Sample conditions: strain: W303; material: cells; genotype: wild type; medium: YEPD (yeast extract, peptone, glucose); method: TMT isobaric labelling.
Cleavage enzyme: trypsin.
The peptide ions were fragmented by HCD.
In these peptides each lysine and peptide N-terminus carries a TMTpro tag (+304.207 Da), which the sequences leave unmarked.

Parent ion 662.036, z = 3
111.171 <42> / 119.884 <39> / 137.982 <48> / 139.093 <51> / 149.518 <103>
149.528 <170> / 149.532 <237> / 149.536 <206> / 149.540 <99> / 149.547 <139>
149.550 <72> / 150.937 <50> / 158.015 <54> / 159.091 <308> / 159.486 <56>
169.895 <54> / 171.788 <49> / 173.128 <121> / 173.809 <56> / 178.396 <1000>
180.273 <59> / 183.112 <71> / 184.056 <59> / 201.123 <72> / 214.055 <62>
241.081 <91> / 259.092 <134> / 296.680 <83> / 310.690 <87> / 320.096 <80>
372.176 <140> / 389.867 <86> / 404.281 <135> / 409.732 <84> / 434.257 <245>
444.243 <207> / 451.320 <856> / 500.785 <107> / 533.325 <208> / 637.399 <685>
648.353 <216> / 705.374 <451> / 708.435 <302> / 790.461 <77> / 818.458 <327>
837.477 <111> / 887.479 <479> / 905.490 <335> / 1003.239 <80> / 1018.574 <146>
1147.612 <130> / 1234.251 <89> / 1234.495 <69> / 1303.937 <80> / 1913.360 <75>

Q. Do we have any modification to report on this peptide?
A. Yes, the peptide carries deamidation on N3.

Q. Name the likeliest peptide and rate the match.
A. EVN[Deamidated]GLSLEEAWK
Probability: 0.99
Close rivals: none found

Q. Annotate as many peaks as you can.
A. 159.091 [immonium W] | 173.128 [int LS-CO] | 183.112 [int LS-H2O] | 201.123 [int LS] | 241.081 [int EE-H2O] | 259.092 [int EE] | 310.690 [y2-NH3^2+] | 372.176 [int LEE] | 434.257 [b1] | 451.320 [y1] | 533.325 [b2] | 637.399 [y2] | 648.353 [b3] | 705.374 [b4] | 708.435 [y3] | 790.461 [a5] | 818.458 [b5] | 837.477 [y4] | 887.479 [b6-H2O] | 905.490 [b6] | 1018.574 [b7] | 1147.612 [b8]

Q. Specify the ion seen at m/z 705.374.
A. Assignment for m/z 705.374: b4, i.e. the first 4 residues (EVNG), charge 1+.

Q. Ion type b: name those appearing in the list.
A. b1, b2, b3, b4, b5, b6, b7 and b8.

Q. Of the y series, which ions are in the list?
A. y1, y2, y3 and y4.

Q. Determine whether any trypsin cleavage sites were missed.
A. None were missed.